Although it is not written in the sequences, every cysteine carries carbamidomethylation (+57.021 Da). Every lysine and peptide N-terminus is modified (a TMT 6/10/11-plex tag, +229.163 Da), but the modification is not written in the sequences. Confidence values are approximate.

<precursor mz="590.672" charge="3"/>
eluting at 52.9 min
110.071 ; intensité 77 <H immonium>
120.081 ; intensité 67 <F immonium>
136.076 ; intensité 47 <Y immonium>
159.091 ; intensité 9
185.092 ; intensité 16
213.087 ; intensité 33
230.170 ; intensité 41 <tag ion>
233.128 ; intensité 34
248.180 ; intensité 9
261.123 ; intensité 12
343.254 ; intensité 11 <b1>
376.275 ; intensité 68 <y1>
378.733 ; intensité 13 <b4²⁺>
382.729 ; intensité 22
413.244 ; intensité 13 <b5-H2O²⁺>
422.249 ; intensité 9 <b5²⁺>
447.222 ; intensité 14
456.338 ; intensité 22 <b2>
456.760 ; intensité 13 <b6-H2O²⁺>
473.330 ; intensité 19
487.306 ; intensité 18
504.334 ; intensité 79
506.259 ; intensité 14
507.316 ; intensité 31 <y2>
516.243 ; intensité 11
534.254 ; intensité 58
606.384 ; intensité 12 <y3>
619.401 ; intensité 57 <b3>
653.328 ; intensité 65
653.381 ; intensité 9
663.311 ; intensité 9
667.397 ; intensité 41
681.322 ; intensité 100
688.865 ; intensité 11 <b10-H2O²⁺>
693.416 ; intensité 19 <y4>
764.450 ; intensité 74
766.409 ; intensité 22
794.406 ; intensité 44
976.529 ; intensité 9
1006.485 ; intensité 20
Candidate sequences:
1) ILYHSSFSVMK: 0.99
Monoisotopic mass: 1768.9952 Da | Intensity explained: 41% | Bonds covered: 9 of 10 | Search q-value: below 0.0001 | Taxon: Mus musculus | Residues whose order the peaks leave open: S6-F7

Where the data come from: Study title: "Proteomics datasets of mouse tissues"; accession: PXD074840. Species sampled: Mus musculus. Sample details: strain: C57BL/6N; sex: male and female mixed in TMT set. The digestion used trypsin. Instrument: Orbitrap Exploris 240; fragmentation: HCD.